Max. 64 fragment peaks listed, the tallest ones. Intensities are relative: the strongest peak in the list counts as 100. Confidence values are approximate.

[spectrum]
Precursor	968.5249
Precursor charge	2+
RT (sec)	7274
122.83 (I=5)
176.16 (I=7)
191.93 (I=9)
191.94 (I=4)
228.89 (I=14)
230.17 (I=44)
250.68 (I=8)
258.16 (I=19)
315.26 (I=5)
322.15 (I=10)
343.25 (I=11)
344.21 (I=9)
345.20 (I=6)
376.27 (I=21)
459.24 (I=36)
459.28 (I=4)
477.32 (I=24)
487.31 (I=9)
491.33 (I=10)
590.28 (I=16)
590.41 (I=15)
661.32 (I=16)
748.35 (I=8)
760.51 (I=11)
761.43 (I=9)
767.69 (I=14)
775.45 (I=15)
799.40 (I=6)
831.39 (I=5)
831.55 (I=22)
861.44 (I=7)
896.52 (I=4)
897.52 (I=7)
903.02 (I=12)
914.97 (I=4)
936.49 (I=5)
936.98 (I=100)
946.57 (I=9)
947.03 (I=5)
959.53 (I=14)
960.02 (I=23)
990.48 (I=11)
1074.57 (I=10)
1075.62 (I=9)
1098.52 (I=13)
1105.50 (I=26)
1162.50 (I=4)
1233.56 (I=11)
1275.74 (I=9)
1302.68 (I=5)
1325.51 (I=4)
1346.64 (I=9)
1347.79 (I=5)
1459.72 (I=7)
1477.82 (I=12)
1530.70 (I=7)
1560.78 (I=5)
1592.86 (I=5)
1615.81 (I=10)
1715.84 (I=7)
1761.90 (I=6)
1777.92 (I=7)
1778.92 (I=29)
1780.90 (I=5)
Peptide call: [TMT6plex]-NDMASLEDAGLITK[TMT6plex] (99%)
Modified residues: a TMT 6/10/11-plex tag on the N-terminus and a TMT 6/10/11-plex tag on K14; Elemental formula: C77[13C]8H144N18[15N]2O28S; Calculated monoisotopic mass: 1935.0389 Da; Share of listed intensity explained: 47%; Bonds covered: 13 of 13; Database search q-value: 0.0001; Protein: Heat-inducible transcription repressor HrcA (hrcA, A0A0J6TE28); Protein positions: 44-57; Residues whose order the peaks leave open: none
Peak annotations: 376.27: y1; 477.32: y2; 590.41: y3; 760.51: y5; 831.55: y6; 946.57: y7; 1075.62: y8; 1275.74: y10; 1477.82: y12; 344.21: b1; 459.24: b2; 590.28: b3; 661.32: b4; 748.35: b5; 861.44: b6; 990.48: b7; 1105.50: b8; 1233.56: b10; 1346.64: b11; 1459.72: b12; 1560.78: b13; 959.53: precursor-H2O++; 960.02: precursor-NH3++; 230.17: whole tag
Another precursor seems to contribute: [TMT6plex]-IFGLDSPDEVTPDM[Oxidation]R, charge 2, m/z 968.98; its peaks: 322.15: y2; 775.45: b5; 1074.57: b8; 1162.50: y10; 1302.68: b10; 1615.81: b13

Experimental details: The sample originates from Lacticaseibacillus rhamnosus. Recorded for this sample: strain: BS-Pro-8 (KCTC 15876BP); material: bacterial vesicles (extracellular vesicles and cell-derived vesicles, pooled); method: TMT 6-plex, nano-LC C18, Orbitrap Exploris 480; tmt channels: extracellular vesicles and cell-derived vesicles. Protease for the digest: trypsin. Fragmentation used: HCD.